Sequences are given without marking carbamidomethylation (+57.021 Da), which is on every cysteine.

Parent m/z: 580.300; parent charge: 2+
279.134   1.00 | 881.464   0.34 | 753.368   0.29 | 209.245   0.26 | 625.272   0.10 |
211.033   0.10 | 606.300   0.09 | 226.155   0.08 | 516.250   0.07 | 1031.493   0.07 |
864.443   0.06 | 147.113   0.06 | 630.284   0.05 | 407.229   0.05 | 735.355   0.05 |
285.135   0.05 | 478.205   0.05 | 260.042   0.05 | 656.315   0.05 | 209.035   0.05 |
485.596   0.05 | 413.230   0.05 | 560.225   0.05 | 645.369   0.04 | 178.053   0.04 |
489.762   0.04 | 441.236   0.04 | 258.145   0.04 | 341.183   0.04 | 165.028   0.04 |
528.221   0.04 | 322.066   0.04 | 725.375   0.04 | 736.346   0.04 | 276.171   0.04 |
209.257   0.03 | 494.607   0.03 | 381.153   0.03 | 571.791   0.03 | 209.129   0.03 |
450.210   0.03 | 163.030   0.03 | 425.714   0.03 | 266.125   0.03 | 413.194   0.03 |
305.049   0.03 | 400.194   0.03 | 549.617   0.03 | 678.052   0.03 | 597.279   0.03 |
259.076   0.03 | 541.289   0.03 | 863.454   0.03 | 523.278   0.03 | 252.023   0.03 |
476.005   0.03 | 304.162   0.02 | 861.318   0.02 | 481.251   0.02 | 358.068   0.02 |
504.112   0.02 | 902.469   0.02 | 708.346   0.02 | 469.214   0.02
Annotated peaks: 279.13 = y2; 407.23 = y3; 1031.49 = y8; 516.25 = y8++; 226.16 = b2; 341.18 = b3; 606.30 = b5; 753.37 = b6; 881.46 = b7; 441.24 = b7++; 489.76 = b8++; 209.13 = b2-NH3; 735.36 = b6-H2O; 736.35 = b6-NH3; 863.45 = b7-H2O; 864.44 = b7-NH3; 481.25 = b8-NH3++; 725.38 = a6; 571.79 = precursor-NH3++; 266.13 = int QH; 276.17 = int FK; 285.14 = int HF; 381.15 = int DQH; 413.19 = int QHF; 413.23 = int HFK; 478.21 = int PDQH; 528.22 = int DQHF; 541.29 = int QHFK; 625.27 = int PDQHF
Best match: KPDQHFKPY
How sure: firm
Close rivals: none
PTMs: none
Monoisotopic mass: 1158.5822 Da
Intensity explained: 66%
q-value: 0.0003
Stretches of unproven order: Q4-H5

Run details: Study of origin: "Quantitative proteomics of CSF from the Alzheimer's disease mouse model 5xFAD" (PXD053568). The sample is from Mus musculus. Sample details: material: cerebrospinal fluid. The proteins had been digested by trypsin. The instrument was Q Exactive HF, and the fragmentation method was HCD.